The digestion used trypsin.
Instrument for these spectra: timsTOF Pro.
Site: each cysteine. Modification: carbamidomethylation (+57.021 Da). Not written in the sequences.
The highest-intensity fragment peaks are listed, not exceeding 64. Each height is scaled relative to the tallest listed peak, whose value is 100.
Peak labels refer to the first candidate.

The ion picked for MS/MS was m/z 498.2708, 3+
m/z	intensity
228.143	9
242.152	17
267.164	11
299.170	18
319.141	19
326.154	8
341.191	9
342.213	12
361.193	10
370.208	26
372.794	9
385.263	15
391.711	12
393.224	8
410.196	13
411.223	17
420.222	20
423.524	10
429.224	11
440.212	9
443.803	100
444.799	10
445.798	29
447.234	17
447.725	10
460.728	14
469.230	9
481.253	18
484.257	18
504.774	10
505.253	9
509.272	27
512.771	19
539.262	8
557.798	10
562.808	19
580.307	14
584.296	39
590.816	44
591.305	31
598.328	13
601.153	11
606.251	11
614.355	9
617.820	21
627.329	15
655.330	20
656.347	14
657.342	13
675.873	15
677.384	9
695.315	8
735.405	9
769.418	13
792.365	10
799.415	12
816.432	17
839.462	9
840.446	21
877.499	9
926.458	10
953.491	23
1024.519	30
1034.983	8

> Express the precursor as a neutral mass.
Subtract 1.00728 from the m/z and multiply the result by 3: 1491.791 Da.

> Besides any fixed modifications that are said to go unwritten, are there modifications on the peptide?
Yes, it bears carbamylation on the N-terminus.

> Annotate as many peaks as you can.
y2 (319.141), y3 (447.234), y4 (584.296), y5 (655.330), y7 (839.462), y7^2 (420.222), y8 (953.491), y9 (1024.519), y9^2 (512.771), y11^2 (590.816), y13^2 (675.873), b2 (242.152), b4 (370.208), y3-H2O (429.224), y12-NH3^2 (617.820), a4 (342.213), NAL internal (299.170), ALAH internal (393.224)

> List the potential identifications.
(carb)-VVAGVANALAHKYH
Match confidence: 85%
Could also be: other - 15%

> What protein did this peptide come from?
Hemoglobin subunit beta (HBB, P02075), residues 132 to 145.

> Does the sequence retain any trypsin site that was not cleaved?
1 left uncut: after K12.